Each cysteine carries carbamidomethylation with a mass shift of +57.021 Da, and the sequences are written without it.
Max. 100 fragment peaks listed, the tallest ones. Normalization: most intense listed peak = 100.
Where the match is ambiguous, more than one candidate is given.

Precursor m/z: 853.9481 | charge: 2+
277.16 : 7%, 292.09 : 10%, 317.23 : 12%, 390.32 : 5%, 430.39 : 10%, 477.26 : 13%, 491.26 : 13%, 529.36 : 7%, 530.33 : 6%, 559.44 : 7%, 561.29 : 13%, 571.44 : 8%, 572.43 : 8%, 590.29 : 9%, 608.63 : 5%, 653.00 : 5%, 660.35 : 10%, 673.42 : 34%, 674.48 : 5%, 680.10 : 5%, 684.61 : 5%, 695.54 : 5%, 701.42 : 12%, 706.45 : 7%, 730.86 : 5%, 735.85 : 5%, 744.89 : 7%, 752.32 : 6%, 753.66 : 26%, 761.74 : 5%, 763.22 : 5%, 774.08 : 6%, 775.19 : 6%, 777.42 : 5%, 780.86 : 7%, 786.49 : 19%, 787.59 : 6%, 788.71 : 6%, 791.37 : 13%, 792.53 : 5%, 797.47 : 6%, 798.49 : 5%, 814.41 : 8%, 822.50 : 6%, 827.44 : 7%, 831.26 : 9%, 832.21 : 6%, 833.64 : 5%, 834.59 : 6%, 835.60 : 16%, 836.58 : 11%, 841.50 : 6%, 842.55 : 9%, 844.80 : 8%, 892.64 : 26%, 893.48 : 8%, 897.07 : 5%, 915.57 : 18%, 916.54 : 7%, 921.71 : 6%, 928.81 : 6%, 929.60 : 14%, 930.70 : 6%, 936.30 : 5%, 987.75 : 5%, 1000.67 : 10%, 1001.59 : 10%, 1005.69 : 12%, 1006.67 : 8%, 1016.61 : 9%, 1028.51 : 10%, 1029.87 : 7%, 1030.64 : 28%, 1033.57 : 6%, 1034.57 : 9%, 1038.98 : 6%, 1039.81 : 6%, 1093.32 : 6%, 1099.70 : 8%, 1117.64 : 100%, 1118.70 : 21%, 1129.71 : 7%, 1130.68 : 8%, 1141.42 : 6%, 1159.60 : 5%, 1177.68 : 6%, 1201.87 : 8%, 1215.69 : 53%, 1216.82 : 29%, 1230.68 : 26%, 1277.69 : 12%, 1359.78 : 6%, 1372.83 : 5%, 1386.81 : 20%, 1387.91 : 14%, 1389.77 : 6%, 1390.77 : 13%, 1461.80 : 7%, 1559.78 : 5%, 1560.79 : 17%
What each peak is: 317.23 = y3; 430.39 = y4; 477.26 = b4; 572.43 = b5-H2O; 590.29 = b5; 660.35 = b6-NH3; 673.42 = y6; 674.48 = y6 M+1; 786.49 = y7; 787.59 = y7 M+1; 844.80 = precursor-H2O^2; 915.57 = y8; 916.54 = y8 M+1; 1016.61 = b9-H2O; 1030.64 = y9; 1034.57 = b9; 1117.64 = y10; 1118.70 = y10 M+1; 1230.68 = y11; 1277.69 = b11; 1359.78 = y12; 1390.77 = b12; 1461.80 = b13; 1560.79 = b14
ID: SIFQ[Deamidated]ISDEINELAVK
Confidence in the match: good
Other possibilities: n/a
Modified residues: deamidation on Q4
Elemental formula: C76H123N17O27
Share of listed intensity explained: 38%
Cleavages seen: 11 of 14
From protein: Dihydrolipoyllysine-residue acetyltransferase component of pyruvate dehydrogenase complex (pdhC, Q59821)
Residues: 316-330
Protein's organism: Staphylococcus aureus
Measured neutral mass: 1705.882 Da
Residues whose order the peaks leave open: S1-F3, N10-E11

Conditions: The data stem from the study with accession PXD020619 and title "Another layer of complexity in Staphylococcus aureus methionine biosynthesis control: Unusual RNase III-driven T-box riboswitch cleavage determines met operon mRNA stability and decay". Sampled organism(s): Staphylococcus aureus subsp. aureus str. Newman. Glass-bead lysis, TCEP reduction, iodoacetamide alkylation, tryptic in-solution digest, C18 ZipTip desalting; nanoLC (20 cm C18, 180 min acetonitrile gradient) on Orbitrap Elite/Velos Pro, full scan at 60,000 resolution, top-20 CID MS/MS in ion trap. Sample details: strain: Newman; material: cells; medium: chemically defined medium without methionine; treatment: methionine addition after methionine deprivation; dose: 10 mM methionine; time: 240 min after methionine addition; method: Orbitrap Elite, label-free. Peptides were generated by digestion with trypsin. The method of fragmentation was CID. Fragment tolerance: 0.5 m/z.